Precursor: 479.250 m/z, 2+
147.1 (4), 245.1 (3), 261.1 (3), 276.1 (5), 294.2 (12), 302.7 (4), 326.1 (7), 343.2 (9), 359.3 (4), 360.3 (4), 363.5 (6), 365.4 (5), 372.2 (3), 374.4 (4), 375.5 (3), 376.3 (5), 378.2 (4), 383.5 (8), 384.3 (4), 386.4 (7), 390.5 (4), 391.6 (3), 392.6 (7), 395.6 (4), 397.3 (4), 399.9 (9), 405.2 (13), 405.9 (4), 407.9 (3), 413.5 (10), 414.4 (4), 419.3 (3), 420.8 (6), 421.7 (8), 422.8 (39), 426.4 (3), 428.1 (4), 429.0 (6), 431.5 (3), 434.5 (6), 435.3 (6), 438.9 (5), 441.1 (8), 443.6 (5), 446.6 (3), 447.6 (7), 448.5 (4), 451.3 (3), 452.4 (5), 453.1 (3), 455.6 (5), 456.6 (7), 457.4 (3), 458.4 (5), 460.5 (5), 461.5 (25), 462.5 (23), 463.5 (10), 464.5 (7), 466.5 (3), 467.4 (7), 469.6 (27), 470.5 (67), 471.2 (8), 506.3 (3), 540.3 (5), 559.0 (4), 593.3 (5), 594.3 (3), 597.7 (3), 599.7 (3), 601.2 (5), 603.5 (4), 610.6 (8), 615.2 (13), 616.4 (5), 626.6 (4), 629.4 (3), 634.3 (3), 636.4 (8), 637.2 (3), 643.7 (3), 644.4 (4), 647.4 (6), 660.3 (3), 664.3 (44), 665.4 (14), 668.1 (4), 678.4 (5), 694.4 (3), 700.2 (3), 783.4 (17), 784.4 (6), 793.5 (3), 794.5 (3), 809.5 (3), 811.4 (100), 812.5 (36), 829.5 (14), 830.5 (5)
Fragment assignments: 147.1: y1 +K, 294.2: y2 +F, 452.4: y4 +SA, 615.2: y5 +Y, 343.2: b2 +WR, 506.3: b3 +Y, 593.3: b4 +S, 664.3: b5 +A, 811.4: b6 +F, 326.1: b2-NH3, 783.4: a6, 470.5: parent-H2O²⁺, 471.2: parent-NH3²⁺, 616.4: y5+i, 665.4: b5+i, 812.5: b6+i
Putative IDs:
1) WRYSAFK: 0.99
PTMs: none
Elemental formula: C47H64N12O10
Explained intensity: 41%
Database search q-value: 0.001
Protein: Isochorismatase (dhbB, P45743)
Taxon: Bacillus subtilis
Measured neutral mass: 956.485 Da
Order taken from the database: W1-R2

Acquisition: The specimen is from Bacillus subtilis subsp. subtilis str. 168. The sample: strain: 168 trp+; material: cells (intracellular proteins); extract: Lys-C digest; method: LTQ Orbitrap Elite, CID. Dissociation method: CID. Expect fragment mass errors of up to 0.5 m/z.